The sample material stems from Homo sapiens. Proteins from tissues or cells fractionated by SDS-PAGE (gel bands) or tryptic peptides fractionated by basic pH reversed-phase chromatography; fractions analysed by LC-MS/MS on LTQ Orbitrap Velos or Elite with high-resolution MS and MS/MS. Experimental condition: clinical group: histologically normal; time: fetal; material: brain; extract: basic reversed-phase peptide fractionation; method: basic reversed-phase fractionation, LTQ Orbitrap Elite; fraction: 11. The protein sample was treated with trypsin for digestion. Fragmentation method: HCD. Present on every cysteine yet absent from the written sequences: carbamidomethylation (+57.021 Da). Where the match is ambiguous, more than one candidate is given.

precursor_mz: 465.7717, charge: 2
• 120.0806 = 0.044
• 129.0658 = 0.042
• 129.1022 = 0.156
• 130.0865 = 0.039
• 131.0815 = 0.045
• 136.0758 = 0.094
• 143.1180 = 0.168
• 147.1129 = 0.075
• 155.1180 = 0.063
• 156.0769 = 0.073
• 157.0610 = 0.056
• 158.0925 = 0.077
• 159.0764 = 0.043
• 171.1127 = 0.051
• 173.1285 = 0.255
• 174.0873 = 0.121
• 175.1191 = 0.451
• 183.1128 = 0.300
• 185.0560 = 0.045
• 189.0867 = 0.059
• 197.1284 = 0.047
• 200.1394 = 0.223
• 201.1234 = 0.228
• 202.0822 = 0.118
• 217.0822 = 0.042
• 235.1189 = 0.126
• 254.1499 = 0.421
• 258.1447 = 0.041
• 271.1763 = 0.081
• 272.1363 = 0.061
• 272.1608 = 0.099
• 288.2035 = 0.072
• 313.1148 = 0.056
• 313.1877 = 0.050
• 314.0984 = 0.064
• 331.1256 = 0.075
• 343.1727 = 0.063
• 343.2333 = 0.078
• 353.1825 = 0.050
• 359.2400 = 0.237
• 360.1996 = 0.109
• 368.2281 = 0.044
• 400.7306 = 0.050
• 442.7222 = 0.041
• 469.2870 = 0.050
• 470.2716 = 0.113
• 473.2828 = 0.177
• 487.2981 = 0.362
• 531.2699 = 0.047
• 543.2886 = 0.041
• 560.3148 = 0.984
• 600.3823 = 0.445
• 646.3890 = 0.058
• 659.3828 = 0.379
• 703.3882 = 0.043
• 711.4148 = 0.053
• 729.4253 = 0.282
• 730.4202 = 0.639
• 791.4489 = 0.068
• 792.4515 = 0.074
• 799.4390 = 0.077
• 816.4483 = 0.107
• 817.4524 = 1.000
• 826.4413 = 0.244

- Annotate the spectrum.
  175.1191 is y1, 360.1996 is y3, 473.2828 is y4, 560.3148 is y5, 659.3828 is y6, 730.4202 is y7, 817.4524 is y8, 201.1234 is b2, 272.1608 is b3, 158.0925 is y1-NH3, 272.1363 is y2-NH3, 343.1727 is y3-NH3, 543.2886 is y5-NH3, 799.4390 is y8-H2O, 183.1128 is b2-H2O, 254.1499 is b3-H2O, 173.1285 is a2, 131.0815 is int SA-CO, 143.1180 is int AV-CO, 159.0764 is int SA, 171.1127 is int AV, 258.1447 is int SAV

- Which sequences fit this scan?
  ISAVSLANR
Estimated probability: 98%